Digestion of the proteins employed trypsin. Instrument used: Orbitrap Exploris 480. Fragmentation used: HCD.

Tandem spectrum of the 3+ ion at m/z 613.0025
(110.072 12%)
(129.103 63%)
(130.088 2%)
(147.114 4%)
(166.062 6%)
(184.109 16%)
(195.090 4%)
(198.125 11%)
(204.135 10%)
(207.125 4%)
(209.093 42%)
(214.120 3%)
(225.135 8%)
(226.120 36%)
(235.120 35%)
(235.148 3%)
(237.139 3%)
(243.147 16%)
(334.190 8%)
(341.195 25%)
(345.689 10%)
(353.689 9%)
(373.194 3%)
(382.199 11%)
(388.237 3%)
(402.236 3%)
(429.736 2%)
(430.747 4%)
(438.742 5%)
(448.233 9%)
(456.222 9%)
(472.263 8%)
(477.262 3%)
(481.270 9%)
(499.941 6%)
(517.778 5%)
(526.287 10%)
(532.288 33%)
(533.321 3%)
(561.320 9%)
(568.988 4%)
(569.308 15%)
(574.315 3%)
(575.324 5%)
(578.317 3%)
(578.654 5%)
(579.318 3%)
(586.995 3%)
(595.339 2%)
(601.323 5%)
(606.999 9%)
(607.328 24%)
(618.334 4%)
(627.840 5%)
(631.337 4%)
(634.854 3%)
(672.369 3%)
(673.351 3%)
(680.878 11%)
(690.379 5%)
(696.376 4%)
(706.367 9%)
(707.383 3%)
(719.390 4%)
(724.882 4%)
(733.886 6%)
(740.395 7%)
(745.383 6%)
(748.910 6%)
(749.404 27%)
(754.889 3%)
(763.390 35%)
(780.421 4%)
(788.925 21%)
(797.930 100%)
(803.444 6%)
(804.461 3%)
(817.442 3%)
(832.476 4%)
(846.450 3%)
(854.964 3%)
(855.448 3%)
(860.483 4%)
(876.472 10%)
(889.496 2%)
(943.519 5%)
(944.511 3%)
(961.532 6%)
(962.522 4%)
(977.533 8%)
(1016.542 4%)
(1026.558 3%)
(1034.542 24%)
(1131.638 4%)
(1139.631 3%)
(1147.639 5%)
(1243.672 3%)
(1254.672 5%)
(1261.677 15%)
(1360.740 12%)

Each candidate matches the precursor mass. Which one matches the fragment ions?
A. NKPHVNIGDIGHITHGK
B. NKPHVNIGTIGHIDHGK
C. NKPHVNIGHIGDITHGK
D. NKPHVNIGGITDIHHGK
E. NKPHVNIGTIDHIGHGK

B (NKPHVNIGTIGHIDHGK).

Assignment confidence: 0.99
Marked peaks:
110.07,Imm-H
129.10,y1-18
130.09,y1-17
147.11,y1
195.09,GH internal
204.14,y2
207.13,PH-28 internal
214.12,VN internal
225.14,b2-18
226.12,b2-17
235.12,PH internal
243.15,b2
334.19,PHV internal
341.20,y3
345.69,b6^2
353.69,y6^2
373.19,y7-18^2
382.20,y7^2
402.24,b7^2
429.74,y8-18^2
430.75,b8^2
438.74,y8^2
448.23,PHVN internal
456.22,y4
472.26,b9-18^2
477.26,b4
481.27,b9^2
499.94,y14^3
517.78,y10^2
532.29,y15^3
561.32,PHVNI internal
569.31,y5
574.32,y11^2
607.00,p-18^3
607.33,p-17^3
631.34,y12^2
634.85,b12^2
672.37,b6-18
673.35,b6-17
680.88,y13^2
690.38,b6
706.37,y6
740.40,b14-17^2
745.38,y7-18
748.91,b14^2
749.40,y14^2
763.39,y7
788.93,y15-18^2
797.93,y15^2
803.44,b7
817.44,b15^2
860.48,b8
876.47,y8
943.52,b9-18
944.51,b9-17
961.53,b9
977.53,y9
1016.54,y10-18
1034.54,y10
1131.64,b11
1147.64,y11
1243.67,y12-18
1261.68,y12
1360.74,y13